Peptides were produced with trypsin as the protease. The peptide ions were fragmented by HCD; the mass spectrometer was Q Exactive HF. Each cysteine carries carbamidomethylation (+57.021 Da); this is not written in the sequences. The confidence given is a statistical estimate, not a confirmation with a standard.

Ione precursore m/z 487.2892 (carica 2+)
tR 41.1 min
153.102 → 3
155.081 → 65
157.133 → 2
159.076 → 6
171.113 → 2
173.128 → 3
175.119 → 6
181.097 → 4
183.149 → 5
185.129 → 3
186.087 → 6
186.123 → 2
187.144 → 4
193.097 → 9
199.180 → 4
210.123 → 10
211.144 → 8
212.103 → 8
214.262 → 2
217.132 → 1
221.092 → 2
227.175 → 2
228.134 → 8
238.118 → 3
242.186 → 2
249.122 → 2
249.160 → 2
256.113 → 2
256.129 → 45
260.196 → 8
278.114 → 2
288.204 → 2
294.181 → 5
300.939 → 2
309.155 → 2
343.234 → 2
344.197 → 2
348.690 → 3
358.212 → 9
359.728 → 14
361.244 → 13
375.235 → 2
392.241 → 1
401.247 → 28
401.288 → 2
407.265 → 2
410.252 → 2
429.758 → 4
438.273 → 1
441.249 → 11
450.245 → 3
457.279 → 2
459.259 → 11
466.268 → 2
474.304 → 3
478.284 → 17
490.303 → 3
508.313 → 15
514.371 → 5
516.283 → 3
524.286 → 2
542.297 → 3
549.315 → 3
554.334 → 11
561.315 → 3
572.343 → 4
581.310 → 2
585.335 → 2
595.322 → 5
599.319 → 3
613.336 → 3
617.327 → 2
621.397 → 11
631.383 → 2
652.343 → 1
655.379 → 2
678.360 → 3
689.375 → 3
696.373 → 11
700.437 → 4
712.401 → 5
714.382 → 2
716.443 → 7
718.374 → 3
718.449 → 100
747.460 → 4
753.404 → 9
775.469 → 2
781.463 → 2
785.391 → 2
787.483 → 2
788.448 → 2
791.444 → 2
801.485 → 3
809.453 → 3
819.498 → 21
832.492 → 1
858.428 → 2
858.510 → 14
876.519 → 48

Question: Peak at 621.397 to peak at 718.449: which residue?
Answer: That is a gap of 97.052, so it matches proline (P) (residue mass 97.053).

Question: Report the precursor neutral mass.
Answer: The neutral mass is 972.564 Da, from (m/z − 1.00728) × 2.

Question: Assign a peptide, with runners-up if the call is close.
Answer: PGTPLFTIK
Probability: 0.99

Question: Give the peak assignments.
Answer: 155.081 [b2+], 159.076 [int. GT], 183.149 [int. PL-CO], 211.144 [int. PL], 228.134 [a3+], 238.118 [b3-H2O+], 242.186 [y2-H2O+], 249.122 [int. FT], 256.129 [b3+], 260.196 [y2+], 343.234 [y3-H2O+], 358.212 [int. PLF], 359.728 [y6++], 361.244 [y3+], 401.247 [y7-H2O++], 410.252 [y7++], 429.758 [y8-H2O++], 438.273 [a5+], 459.259 [int. TPLF], 466.268 [b5+], 478.284 [prec-H2O++], 490.303 [y4-H2O+], 508.313 [y4+], 572.343 [int. PLFTI], 585.335 [a6+], 595.322 [b6-H2O+], 613.336 [b6+], 621.397 [y5+], 696.373 [b7-H2O+], 700.437 [y6-H2O+], 714.382 [b7+], 718.449 [y6+], 801.485 [y7-H2O+], 809.453 [b8-H2O+], 819.498 [y7+], 858.510 [y8-H2O+], 876.519 [y8+]

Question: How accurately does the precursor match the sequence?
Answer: m/z (calc) = 487.2895; error = -0.6 ppm.

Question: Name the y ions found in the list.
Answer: y2, y3, y4, y5, y6, y7 and y8.